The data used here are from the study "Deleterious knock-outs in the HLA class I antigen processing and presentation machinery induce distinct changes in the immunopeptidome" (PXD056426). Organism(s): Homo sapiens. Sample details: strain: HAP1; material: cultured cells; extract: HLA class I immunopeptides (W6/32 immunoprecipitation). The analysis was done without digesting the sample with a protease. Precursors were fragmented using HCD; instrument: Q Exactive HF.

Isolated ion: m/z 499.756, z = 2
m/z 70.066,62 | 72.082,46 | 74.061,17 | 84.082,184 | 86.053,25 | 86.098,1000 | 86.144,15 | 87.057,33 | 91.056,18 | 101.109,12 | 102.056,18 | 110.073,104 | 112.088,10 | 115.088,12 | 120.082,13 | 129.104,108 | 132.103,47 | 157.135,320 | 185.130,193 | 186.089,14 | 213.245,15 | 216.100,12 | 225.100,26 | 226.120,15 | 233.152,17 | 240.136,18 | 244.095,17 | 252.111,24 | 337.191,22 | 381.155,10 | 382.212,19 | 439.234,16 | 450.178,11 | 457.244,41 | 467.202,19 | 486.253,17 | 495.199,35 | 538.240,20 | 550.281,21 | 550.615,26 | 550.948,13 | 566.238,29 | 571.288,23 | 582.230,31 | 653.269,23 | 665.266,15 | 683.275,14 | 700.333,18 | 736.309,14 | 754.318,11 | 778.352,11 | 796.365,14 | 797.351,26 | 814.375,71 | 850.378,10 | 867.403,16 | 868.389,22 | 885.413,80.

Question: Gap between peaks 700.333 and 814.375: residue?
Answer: The gap amounts to 114.042; the matching residue is asparagine (N) at residue mass 114.043.

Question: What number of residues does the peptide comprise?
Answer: Its length is 9 residues.

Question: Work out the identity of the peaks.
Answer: imm. L/I = 86.10, a2+ = 157.14, b2+ = 185.13, imm. H = 110.07, y8+ = 885.41, y7+ = 814.38, y1+ = 132.10, y4+ = 457.24, int NENH = 495.20, imm. N = 87.06, int HS = 225.10, y7-NH3+ = 797.35, int NH = 252.11, y5+ = 571.29, y8-NH3+ = 868.39, imm. E = 102.06, y6+ = 700.33, imm. T = 74.06, int NE = 244.10, y2+ = 233.15, b8+ = 867.40, y4-H2O+ = 439.23, int AN = 186.09, y7-H2O+ = 796.37, int NE-CO = 216.10, b8-NH3+ = 850.38, int ENH = 381.16

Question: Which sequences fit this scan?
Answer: IANENHSTL, firm

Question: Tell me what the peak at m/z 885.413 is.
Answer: m/z: 885.413 | Ion: y8+ | Description: the last 8 residues (ANENHSTL), charge 1+